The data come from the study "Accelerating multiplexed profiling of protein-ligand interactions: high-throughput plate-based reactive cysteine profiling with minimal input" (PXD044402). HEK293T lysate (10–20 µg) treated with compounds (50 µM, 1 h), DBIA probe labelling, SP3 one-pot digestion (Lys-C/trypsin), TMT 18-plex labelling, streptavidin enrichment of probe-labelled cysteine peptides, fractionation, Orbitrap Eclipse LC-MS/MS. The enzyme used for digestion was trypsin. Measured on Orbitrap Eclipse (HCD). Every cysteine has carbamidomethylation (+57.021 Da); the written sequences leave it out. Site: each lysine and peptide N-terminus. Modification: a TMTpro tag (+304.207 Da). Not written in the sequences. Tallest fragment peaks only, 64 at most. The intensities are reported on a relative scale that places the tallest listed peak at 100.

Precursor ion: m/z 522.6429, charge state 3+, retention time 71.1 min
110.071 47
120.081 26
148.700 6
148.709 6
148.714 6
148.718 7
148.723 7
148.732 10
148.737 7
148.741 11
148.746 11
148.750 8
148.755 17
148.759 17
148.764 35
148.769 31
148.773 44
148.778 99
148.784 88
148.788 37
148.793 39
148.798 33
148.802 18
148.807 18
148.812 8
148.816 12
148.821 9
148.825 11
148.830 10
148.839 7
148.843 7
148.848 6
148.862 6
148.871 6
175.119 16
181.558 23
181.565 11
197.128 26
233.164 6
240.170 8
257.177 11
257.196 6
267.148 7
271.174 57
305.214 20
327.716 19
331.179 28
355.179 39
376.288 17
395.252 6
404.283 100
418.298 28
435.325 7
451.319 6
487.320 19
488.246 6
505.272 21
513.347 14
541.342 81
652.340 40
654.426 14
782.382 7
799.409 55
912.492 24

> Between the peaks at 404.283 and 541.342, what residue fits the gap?
Peak-to-peak difference 137.059; matches histidine (H), residue mass 137.059.

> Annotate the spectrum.
- b1, 404.283
- b2, 541.342
- b2++, 271.174
- y7, 799.409
- imm H, 110.071
- y6, 652.340
- imm F, 120.081
- y8, 912.492
- y5, 505.272
- tag ion, 305.214
- b3++, 327.716
- a1, 376.288
- y1, 175.119
- b3, 654.426
- a2, 513.347
- y7-NH3, 782.382
- y5-NH3, 488.246

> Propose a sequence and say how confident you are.
VHLIFFGSSVR, 0.99

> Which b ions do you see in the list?
b1, b2 and b3.

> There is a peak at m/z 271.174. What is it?
The peak at m/z 271.174 is the ion b2++, which here means the first 2 residues (VH), charge 2+.

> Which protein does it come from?
CST complex subunit CTC1 (CTC1, Q2NKJ3), residues 796 to 806.

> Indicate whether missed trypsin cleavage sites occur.
No, none.